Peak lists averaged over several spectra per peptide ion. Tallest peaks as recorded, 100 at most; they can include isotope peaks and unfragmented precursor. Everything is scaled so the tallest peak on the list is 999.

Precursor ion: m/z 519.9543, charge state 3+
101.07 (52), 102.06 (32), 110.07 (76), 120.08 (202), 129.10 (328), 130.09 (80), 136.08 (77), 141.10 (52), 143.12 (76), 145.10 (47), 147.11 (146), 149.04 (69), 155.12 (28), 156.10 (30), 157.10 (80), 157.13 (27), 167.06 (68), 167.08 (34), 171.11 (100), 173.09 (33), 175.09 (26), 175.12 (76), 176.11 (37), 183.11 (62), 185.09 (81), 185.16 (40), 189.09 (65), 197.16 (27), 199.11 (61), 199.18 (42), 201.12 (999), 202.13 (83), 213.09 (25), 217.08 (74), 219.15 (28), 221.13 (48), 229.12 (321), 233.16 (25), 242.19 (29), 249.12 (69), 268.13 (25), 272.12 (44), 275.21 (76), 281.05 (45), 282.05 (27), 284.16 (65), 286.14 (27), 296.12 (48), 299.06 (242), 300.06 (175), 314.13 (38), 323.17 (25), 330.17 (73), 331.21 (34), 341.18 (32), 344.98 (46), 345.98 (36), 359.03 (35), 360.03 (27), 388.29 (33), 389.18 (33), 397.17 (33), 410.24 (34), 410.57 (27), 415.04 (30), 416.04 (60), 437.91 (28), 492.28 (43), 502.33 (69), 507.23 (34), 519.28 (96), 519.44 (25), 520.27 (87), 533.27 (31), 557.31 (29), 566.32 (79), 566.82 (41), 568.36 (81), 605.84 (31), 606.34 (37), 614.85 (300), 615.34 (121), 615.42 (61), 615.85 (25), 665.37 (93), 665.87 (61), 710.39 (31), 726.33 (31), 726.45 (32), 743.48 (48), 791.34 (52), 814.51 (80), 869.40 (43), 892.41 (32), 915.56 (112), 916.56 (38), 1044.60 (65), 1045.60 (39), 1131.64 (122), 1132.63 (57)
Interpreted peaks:
147.11 y1+ +K
275.21 y2+ +K
388.29 y3+ +L
502.33 y4+ +N
615.42 y5+ +L
743.48 y6+ +Q
814.51 y7+ +A
915.56 y8+ +T
1044.60 y9+ +E
1131.64 y10+ +S
566.32 y10++
614.85 y11++ +P
410.24 y11+++
665.37 y12++ +T
229.12 b2+ +DL
330.17 b3+ +T
129.10 y1-H2O+
130.09 y1-NH3+
726.45 y6-NH3+
557.31 y10-H2O++
605.84 y11-H2O++
726.33 b7-H2O+
201.12 a2+
145.10 internal-TA-CO
157.10 internal-PS-CO
167.08 internal-PS-H2O
171.11 internal-TP-CO
173.09 internal-TA
185.09 internal-PS
189.09 internal-SE-CO
199.11 internal-TP
217.08 internal-SE
242.19 internal-LK
268.13 internal-TPS-H2O
286.14 internal-TPS
296.12 internal-PSE-H2O
314.13 internal-PSE
101.07 imm Q
102.06 imm E
202.13 a2+ iso1
410.57 y11+++ iso1
566.82 y10++ iso1
606.34 y11-H2O++ iso1
665.87 y12++ iso1
916.56 y8+ iso1
1045.60 y9+ iso1
1132.63 y10+ iso1
ID: DLTPSETAQLNLKK, very strong, 99%
Chemical formula: C67H116N18O24
Protein: Phosphoenolpyruvate-protein phosphotransferase (ptsI, P08839)
Location: 162-175

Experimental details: The sample was taken from Escherichia coli. Frag. method: HCD.